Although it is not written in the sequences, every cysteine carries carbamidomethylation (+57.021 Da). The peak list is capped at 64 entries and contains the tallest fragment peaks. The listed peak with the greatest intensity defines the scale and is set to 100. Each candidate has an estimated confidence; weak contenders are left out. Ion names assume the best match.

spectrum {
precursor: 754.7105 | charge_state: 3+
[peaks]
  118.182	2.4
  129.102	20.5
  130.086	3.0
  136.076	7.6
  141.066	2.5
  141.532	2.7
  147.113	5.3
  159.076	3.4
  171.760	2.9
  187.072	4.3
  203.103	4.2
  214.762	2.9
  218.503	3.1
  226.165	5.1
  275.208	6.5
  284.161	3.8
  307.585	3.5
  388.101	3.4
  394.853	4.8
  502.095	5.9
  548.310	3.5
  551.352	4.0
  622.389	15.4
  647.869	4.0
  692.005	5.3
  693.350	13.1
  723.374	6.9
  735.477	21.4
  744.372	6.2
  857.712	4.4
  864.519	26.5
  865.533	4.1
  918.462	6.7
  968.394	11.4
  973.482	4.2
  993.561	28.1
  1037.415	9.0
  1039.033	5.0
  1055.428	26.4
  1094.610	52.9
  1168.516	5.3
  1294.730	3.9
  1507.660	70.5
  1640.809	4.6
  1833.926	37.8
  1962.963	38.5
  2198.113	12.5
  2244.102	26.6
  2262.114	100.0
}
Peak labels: y1 +K = 147.11, y2 +K = 275.21, y4 +YL = 551.35, y5 +A = 622.39, y6 +L = 735.48, y7 +E = 864.52, y8 +E = 993.56, y9 +T = 1094.61, y11 +SL = 1294.73, y11++ = 647.87, y12++ +E(+21.98) = 723.37, y15 +M(+15.99)QI = 1833.93, y16 +E = 1962.96, b2 +AD = 187.07, b8 = 968.39, b9 +S = 1055.43, b10 +L = 1168.52, y1-H2O = 129.10, y1-NH3 = 130.09, y16-NH3++ = 973.48, b9-H2O = 1037.42, a2 = 159.08, precursor = 2262.11, imm(Y) = 136.08
Hits:
1) ADLEM(+15.99)QIESLTEELAYLKK with a sodium ion in place of a proton (+21.982 Da); the site is not settled [fairly high]
Organism: Homo sapiens | Measured neutral mass: 2261.110 Da

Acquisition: Source species: Homo sapiens. The sample: strain: Jurkat T cells with Raji B cells; material: cell lysate; extract: Strep-Tactin affinity purification of PD-1 complexes. The digest was prepared with trypsin. Spectrometer: Orbitrap Fusion Lumos. Charge deconvolution was applied to those fragments whose charge was readable.